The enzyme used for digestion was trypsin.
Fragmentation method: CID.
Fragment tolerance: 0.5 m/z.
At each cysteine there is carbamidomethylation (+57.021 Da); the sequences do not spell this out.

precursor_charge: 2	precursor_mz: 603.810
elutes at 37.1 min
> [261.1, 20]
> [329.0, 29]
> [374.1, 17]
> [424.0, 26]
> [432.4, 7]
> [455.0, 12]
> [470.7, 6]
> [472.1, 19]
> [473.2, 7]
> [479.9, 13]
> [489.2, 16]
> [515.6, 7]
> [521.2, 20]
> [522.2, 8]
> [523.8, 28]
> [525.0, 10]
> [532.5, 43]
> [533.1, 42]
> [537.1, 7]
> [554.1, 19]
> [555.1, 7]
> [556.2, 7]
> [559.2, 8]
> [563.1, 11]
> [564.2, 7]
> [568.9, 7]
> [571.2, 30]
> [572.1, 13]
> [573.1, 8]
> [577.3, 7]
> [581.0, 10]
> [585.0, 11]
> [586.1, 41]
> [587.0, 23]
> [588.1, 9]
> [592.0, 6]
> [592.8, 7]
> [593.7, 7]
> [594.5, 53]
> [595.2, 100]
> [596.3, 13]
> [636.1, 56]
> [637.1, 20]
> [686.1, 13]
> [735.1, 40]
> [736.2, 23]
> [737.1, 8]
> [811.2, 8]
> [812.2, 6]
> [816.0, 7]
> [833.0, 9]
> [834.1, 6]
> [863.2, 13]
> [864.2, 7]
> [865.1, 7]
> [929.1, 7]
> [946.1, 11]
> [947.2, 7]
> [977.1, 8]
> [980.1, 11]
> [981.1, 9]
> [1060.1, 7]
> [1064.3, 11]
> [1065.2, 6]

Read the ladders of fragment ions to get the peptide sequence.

The precursor is at m/z 603.810, its charge is 2+, and its neutral mass is 1205.605 Da.

y ions, from the C-terminus, starting at water plus a proton (19.018):
y2 261.1: +242.1 = a gap, perhaps E + L/I, or K/Q + N
y3 374.1: +113.0 = L/I
y4 521.2: +147.1 = F
y5 636.1: +114.9 = D
y6 735.1: +99.0 = V
y7 863.2: +128.1 = K/Q
y9 1064.3: +201.1 = a gap, perhaps N + S
From the end of the y ladder to the whole peptide (MH+): 142.3 = tentatively A + A

b series from the N-terminal end, starting value H+ (1.007):
b? 472.1: +471.1 = a gap (residues unknown)
b? 571.2: +99.1 = V
b? 686.1: +114.9 = D
b? 833.0: +146.9 = F
From the last b ion to the whole peptide (MH+ - H2O): 355.6 = a gap (residues unknown)

These singly charged ions give only part of the sequence: [gap 142.3][gap 201.1](K/Q)VDFL[gap 242.1]. L stands for leucine or isoleucine, which have the same mass.

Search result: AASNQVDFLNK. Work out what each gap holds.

AA accounts for the 142.3 gap (calc. 142.074).
SN accounts for the 201.1 gap (calc. 201.075).
NK accounts for the 242.1 gap (calc. 242.138).
Its calculated mass is 1205.604 Da, and the precursor gives 1205.605.

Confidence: almost certain, 99%
Fragment annotation:
m/z 261.1: y2
m/z 374.1: y3
m/z 521.2: y4
m/z 636.1: y5
m/z 735.1: y6
m/z 863.2: y7
m/z 489.2: y8(2+)
m/z 1064.3: y9
m/z 532.5: y9(2+)
m/z 472.1: b5
m/z 571.2: b6
m/z 686.1: b7
m/z 833.0: b8
m/z 455.0: b5-17
m/z 554.1: b6-17
m/z 594.5: precursor-18(2+)
m/z 473.2: b5+i
m/z 522.2: y4+i
m/z 555.1: b6-17+i
m/z 572.1: b6+i
m/z 637.1: y5+i
m/z 736.2: y6+i
m/z 834.1: b8+i
m/z 864.2: y7+i
m/z 1065.2: y9+i